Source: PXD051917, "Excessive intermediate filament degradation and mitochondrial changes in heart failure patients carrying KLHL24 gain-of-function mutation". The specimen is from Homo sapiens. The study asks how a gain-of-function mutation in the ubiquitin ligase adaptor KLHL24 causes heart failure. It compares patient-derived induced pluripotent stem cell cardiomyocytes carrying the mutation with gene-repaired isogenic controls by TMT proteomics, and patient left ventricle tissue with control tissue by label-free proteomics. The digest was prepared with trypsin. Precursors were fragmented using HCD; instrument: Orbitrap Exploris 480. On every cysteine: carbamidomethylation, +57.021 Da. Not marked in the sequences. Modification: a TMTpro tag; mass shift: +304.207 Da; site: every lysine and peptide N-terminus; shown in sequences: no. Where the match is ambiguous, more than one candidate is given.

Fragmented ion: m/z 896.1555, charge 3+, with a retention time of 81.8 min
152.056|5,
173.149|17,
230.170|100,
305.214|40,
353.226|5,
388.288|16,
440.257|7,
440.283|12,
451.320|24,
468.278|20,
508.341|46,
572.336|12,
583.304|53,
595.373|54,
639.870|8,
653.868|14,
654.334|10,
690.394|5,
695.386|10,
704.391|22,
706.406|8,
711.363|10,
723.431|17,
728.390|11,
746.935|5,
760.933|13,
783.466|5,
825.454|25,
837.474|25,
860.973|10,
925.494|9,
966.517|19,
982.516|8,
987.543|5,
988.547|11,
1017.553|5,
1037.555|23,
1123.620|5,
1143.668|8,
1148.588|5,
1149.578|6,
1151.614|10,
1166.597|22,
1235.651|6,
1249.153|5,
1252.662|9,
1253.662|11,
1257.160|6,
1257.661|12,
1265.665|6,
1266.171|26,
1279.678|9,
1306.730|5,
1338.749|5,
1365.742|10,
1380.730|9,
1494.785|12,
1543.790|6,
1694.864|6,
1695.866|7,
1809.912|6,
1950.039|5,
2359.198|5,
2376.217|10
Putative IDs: {"YDAGKYTIEAENQSGK": "firm"}
Modifications: only the fixed ones | Chemical formula: C100[13C]21H191N23[15N]6O38 | Precursor error: +0.6 ppm | Backbone bonds with an ion: 14 of 15 | From protein: Titin (TTN, Q8WZ42) | Organism: Homo sapiens | Observed mass: 2685.445 Da
Ion assignments: 305.214 (intact tag); 440.283 (a(1)+); 451.320 (y(1)+); 468.278 (b(1)+); 508.341 (y(2)+); 572.336 (b(5)++); 583.304 (b(2)+); 595.373 (y(3)+); 653.868 (b(6)++); 695.386 (b(7)-H2O++); 704.391 (b(7)++); 706.406 (y(4)-NH3+); 711.363 (b(4)+); 723.431 (y(4)+); 760.933 (b(8)++); 825.454 (b(9)++); 837.474 (y(5)+); 860.973 (b(10)++); 925.494 (b(11)++); 966.517 (y(6)+); 982.516 (b(12)++); 988.547 (y(12)++); 1037.555 (y(7)+); 1143.668 (b(5)+); 1148.588 (y(8)-H2O+); 1149.578 (y(8)-NH3+); 1166.597 (y(8)+); 1279.678 (y(9)+); 1306.730 (b(6)+); 1380.730 (y(10)+); 1543.790 (y(11)+)